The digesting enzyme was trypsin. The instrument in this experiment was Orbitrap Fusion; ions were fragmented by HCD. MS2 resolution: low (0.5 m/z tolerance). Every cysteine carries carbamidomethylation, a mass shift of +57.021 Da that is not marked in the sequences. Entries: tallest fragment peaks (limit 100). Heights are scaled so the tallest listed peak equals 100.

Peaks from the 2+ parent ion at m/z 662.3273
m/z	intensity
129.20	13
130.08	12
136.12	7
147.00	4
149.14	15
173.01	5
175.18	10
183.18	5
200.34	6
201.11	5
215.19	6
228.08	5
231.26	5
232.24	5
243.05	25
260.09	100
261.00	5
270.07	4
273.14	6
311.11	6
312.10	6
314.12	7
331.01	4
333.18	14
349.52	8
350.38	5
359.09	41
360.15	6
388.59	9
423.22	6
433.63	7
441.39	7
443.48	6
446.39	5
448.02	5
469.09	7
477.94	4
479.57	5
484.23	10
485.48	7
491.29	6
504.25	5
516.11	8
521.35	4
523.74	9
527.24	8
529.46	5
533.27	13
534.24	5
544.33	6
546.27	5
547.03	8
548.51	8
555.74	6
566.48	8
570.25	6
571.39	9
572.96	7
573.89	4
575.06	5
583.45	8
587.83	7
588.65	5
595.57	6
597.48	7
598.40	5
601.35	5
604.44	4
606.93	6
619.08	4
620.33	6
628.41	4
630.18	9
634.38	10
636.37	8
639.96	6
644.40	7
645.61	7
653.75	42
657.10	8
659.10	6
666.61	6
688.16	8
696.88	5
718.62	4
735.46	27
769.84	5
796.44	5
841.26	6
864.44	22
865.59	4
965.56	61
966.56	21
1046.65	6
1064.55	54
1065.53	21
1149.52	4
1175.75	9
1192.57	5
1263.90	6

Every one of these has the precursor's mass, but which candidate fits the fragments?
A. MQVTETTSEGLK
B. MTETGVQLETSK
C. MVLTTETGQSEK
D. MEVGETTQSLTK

Answer: A (MQVTETTSEGLK).

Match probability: 99%
Identified fragments:
  129.20 y1-H2O
  243.05 b2-NH3
  260.09 b2
  359.09 b3
  360.15 b3 iso1
  446.39 y4
  523.74 y10-H2O++
  533.27 y5
  534.24 y5 iso1
  571.39 b5-H2O
  634.38 y6
  653.75 prec-H2O++
  735.46 y7
  864.44 y8
  865.59 y8 iso1
  965.56 y9
  966.56 y9 iso1
  1064.55 y10
  1065.53 y10 iso1
  1149.52 a11
  1192.57 y11